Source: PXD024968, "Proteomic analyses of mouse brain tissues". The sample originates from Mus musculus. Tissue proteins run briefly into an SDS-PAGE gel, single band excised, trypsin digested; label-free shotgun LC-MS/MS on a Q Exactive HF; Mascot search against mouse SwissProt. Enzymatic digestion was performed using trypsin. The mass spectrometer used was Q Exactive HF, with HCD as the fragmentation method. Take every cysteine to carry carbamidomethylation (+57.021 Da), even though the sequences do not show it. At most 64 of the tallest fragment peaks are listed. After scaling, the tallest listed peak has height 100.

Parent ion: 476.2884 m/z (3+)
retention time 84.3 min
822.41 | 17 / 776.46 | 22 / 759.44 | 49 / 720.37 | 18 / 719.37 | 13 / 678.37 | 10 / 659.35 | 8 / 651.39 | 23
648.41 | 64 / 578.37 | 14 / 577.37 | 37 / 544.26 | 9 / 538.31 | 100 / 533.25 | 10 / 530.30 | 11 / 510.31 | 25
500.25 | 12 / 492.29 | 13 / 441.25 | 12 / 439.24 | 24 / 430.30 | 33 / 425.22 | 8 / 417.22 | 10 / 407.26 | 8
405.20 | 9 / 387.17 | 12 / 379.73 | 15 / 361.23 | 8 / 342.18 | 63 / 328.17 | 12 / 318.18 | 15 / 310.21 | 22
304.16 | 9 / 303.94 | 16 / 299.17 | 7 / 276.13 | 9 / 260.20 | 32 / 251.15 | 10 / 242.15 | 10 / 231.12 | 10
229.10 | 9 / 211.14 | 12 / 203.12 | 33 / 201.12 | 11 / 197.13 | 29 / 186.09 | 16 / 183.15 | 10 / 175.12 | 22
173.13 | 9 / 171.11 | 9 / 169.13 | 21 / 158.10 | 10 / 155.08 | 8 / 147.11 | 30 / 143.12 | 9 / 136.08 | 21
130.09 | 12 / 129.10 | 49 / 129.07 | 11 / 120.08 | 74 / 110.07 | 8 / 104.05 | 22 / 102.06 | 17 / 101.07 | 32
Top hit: MPIPVIQAFGILK
Certainty: 0.99
Modified residues: none | Chemical formula: C69H115N15O15S | Calculated monoisotopic mass: 1425.8418 Da | Precursor mass error: +1.1 ppm | Matched intensity: 66% | Backbone bonds with an ion: 10 of 12 | Protein's organism: Mus musculus | Observed mass: 1425.843 Da | Order not shown by the fragments: M1-P2, G10-I11
Assignments: y1 (147.11), y2 (260.20), y4 (430.30), y5 (577.37), y6 (648.41), y7 (776.46), b2 (229.10), b3 (342.18), b4 (439.24), b5 (538.31), b6 (651.39), y1-H2O (129.10), y1-NH3 (130.09), y7-NH3 (759.44), a5 (510.31), internal-GI-CO (143.12), internal-PV-CO (169.13), internal-GI (171.11), internal-PI-CO (183.15), internal-PV (197.13), internal-PI (211.14), internal-IQ (242.15), internal-AFG (276.13), internal-IPV (310.21), internal-FGI (318.18), internal-PIPV (407.26), imm(Q) (101.07), imm(M) (104.05), imm(F) (120.08)